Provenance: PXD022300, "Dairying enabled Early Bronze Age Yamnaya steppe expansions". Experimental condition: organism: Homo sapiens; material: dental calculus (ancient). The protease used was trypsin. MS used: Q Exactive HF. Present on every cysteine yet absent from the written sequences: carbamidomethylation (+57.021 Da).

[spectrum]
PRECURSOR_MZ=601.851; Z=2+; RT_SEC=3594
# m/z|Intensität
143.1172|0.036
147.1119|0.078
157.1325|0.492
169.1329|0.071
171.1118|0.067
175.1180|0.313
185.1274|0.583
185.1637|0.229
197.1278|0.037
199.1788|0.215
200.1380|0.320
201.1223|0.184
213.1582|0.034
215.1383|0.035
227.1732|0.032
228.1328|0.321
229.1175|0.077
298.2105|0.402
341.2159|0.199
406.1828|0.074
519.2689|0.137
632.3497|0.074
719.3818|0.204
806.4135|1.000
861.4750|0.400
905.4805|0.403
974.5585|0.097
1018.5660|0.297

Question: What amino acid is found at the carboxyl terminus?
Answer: R = arginine.

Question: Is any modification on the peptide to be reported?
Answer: No modifications to list.

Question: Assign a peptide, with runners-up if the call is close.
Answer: AILVSSLLACR
Posterior probability: 99%

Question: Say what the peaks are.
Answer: 157.1325: a2 | 175.1180: y1 | 185.1274: b2 | 185.1637: int(LV-CO) | 199.1788: int(IL-CO) | 201.1223: int(SL) | 213.1582: int(LV) | 227.1732: int(IL) | 298.2105: b3 | 406.1828: y3 | 519.2689: y4 | 632.3497: y5 | 719.3818: y6 | 806.4135: y7 | 905.4805: y8 | 1018.5660: y9